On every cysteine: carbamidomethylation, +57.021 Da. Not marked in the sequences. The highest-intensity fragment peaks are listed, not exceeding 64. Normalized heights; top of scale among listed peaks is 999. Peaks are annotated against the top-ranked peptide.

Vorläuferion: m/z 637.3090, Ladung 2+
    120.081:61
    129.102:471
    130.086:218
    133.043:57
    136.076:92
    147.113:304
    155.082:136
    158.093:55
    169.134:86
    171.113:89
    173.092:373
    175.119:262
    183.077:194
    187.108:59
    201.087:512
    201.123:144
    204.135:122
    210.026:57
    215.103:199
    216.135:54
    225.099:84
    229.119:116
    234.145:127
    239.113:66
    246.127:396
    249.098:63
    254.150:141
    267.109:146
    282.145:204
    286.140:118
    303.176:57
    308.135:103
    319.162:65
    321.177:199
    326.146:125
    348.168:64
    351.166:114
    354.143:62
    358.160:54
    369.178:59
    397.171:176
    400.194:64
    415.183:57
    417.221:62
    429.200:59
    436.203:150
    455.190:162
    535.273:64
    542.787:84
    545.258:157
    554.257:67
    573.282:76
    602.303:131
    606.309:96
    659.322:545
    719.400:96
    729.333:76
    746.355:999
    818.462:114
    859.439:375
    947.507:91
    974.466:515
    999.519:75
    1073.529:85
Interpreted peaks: 175.119 is y1; 303.176 is y2; 417.221 is y3; 602.303 is y5; 659.322 is y6; 746.355 is y7; 859.439 is y8; 974.466 is y9; 1073.529 is y10; 201.087 is b2; 415.183 is b4; 158.093 is y1-NH3; 400.194 is y3-NH3; 183.077 is b2-H2O; 282.145 is b3-H2O; 397.171 is b4-H2O; 173.092 is a2; 171.113 is internal AV; 187.108 is internal VD-CO; 201.123 is internal LS; 215.103 is internal VD; 229.119 is internal DL; 286.140 is internal AVD
Candidate: EAVDLSGGQNQR
How sure: confident
Modified residues: none
Molecular formula: C50H84N18O21
Calculated mass: 1272.6058 Da
Error: -1.9 ppm
Matched intensity: 52%
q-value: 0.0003
Source protein: ABC transporter, ATP-binding protein, HlyB family (TDE_0029, Q73RQ6)
Location: 483-494
Measured neutral mass: 1272.603 Da
Likely co-fragmented peptide: TSHEVLAVDSSK (2+, m/z 636.83): 147.113 is y1; 234.145 is y2; 321.177 is y3; 326.146 is b3; 436.203 is y4; 455.190 is b4; 535.273 is y5; 554.257 is b5; 606.309 is y6; 818.462 is y8; 947.507 is y9

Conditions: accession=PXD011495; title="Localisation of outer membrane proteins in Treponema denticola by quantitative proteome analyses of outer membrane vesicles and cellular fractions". The sample is from Treponema denticola ATCC 35405. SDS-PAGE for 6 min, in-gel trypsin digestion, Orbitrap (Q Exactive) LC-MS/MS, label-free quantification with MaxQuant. The sample: strain: ATCC 35405. The peptides come from proteins digested with trypsin. Fragmentation by HCD; spectra measured on Q Exactive.